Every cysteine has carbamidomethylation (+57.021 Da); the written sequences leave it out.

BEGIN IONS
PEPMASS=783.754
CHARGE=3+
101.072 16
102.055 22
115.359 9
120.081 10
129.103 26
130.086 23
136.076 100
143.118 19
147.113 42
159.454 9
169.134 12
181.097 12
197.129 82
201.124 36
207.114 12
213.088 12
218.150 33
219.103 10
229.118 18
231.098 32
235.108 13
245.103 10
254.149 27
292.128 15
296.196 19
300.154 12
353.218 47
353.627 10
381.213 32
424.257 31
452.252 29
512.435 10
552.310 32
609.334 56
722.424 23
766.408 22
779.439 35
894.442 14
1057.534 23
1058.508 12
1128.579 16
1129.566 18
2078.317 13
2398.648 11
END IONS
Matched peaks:
101.072	Imm-Q
102.055	Imm-E
129.103	y1-H2O
130.086	y1-NH3
136.076	Imm-Y
147.113	y1
169.134	a2
197.129	b2
201.124	y2-NH3
207.114	int(AY-CO)
213.088	int(TE-H2O)
218.150	y2
229.118	int(EV)
231.098	int(TE)
235.108	int(AY)
292.128	int(YQ)
296.196	b3
300.154	int(EVA)
353.218	b4
381.213	y3
424.257	b5
452.252	y4
552.310	b6
609.334	b7
722.424	b8
766.408	y7
779.439	b9
1057.534	y9
1128.579	y10
Assignment: (+26.02)-LGVGAQGLGLTEVAYQNSLAYAK
Assignment confidence: 90%
Lower-ranked matches: nothing close
Source protein: 3-methylmercaptopropionyl-CoA dehydrogenase (acaD, Q0KEG1); Location: 298-320; Organism: Cupriavidus necator; Measured neutral mass: 2348.240 Da; Stretches of unproven order: L1-G2, L10-V13, Y15-Q16, N17-L19

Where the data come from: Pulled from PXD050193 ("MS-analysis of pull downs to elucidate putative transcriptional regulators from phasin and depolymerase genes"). Sample species: Cupriavidus necator H16. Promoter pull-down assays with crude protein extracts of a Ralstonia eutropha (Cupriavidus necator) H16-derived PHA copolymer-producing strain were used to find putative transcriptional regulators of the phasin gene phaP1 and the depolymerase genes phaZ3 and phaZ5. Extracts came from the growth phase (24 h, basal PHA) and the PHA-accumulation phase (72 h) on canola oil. Sample conditions: strain: Re2058/pCB113 (derived from H16); material: promoter pull-down eluate from crude protein extract; medium: mineral salts medium with canola oil and urea; treatment: promoter DNA pull-down. Digest: trypsin. These spectra were measured on Q Exactive HF. Fragment peaks have been charge-reduced to 1+ wherever their charge could be determined.